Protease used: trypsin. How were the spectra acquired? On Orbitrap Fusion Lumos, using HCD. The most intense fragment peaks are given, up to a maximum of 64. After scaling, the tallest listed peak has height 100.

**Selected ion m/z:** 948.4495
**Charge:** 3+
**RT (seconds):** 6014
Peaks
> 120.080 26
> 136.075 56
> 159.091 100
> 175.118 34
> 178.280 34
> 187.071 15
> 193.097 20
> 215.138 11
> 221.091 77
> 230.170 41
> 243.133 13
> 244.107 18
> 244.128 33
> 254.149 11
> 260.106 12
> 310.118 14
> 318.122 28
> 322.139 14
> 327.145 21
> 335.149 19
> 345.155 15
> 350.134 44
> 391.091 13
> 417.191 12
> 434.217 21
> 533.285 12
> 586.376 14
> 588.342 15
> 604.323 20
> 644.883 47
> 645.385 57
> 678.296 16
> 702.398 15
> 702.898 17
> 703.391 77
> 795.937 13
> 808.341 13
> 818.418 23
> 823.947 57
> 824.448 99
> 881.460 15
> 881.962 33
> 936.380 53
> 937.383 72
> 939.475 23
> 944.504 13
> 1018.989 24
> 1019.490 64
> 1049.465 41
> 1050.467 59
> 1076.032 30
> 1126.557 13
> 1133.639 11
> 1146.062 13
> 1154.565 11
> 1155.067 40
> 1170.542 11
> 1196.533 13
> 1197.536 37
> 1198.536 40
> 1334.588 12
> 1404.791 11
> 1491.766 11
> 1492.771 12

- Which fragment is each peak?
  imm W	159.091
y(12)++ isotope	824.448
b(2)	221.091
y(6)	703.391
y(12)++	823.947
y(9)++ isotope	645.385
imm Y	136.075
y(9)++	644.883
b(3)	350.134
tag ion	230.170
y(1)	175.118
y(2)-NH3	318.122
y(15)++	1018.989
y(7)	818.418
y(3)	434.217
internal WGT-H2O	327.145
y(5)	604.323
a(2)	193.097
y(2)	335.149
internal WG	244.107
y(10)++ isotope	702.898
y(13)++	881.460
internal GE	187.071
internal WGT	345.155
y(10)++	702.398
y(8)++	588.342
internal DIK[TMT6plex]	586.376
a(3)	322.139
internal C[Carbamidomethyl]DD	391.091
y(4)	533.285
internal VC[Carbamidomethyl]	260.106
y(3)-NH3	417.191
y(18)++	1154.565
internal TI	215.138

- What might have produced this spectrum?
  YGEWGTIC[Carbamidomethyl]DDGWDIK[TMT6plex]DVAVVC[Carbamidomethyl]R (confident)

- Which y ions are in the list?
  y1, y2, y3, y4, y5, y6, y7, y8, y9, y10, y12, y13, y15 and y18.